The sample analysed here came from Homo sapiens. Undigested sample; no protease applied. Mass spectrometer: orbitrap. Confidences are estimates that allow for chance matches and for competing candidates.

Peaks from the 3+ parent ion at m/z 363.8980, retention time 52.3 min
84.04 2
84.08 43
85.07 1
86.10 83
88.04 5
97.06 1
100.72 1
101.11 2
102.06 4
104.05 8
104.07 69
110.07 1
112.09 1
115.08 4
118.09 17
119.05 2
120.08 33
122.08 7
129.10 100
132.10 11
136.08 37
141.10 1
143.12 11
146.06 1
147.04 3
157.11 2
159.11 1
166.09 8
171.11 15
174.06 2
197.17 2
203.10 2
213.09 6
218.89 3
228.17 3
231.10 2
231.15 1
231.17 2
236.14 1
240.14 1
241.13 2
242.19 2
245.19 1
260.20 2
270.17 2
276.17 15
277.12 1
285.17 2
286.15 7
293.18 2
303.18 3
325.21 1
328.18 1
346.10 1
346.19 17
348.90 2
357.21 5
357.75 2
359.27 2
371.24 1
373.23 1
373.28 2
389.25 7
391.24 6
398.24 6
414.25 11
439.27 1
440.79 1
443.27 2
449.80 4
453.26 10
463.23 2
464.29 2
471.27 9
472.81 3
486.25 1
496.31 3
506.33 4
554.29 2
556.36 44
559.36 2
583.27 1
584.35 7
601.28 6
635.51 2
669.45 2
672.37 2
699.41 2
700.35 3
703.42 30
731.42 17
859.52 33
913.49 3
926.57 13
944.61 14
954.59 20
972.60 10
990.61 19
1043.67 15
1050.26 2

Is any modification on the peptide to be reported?
None to report.

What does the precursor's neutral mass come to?
1088.672 Da, calculated as (m/z − 1.00728) × 3.

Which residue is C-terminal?
V = valine.

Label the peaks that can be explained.
| m/z | ion |
|---|---|
| 118.09 | y1 +V |
| 231.17 | y2 +L |
| 359.27 | y3 +K |
| 506.33 | y4 +F |
| 286.15 | b2 +RE |
| 414.25 | b3 +K |
| 471.27 | b4 +G |
| 236.14 | b4++ |
| 584.35 | b5 +I |
| 731.42 | b6 +F |
| 859.52 | b7 +K |
| 972.60 | b8 +L |
| 453.26 | b4-H2O |
| 357.21 | b6-H2O++ |
| 954.59 | b8-H2O |
| 556.36 | a5 |
| 703.42 | a6 |
| 944.61 | a8 |
| 84.04 | imm E-H2O |
| 84.08 | imm K-NH3 |
| 86.10 | imm L/I |
| 101.11 | imm K |
| 102.06 | imm E |
| 112.09 | imm R-NH3 |
| 120.08 | imm F |

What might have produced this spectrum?
REKGIFKLV [99%]

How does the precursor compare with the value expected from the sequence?
Theoretical m/z 363.8975; mass error +1.4 ppm.

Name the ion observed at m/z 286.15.
m/z 286.15 represents b2, namely the first 2 residues (RE), charge 1+.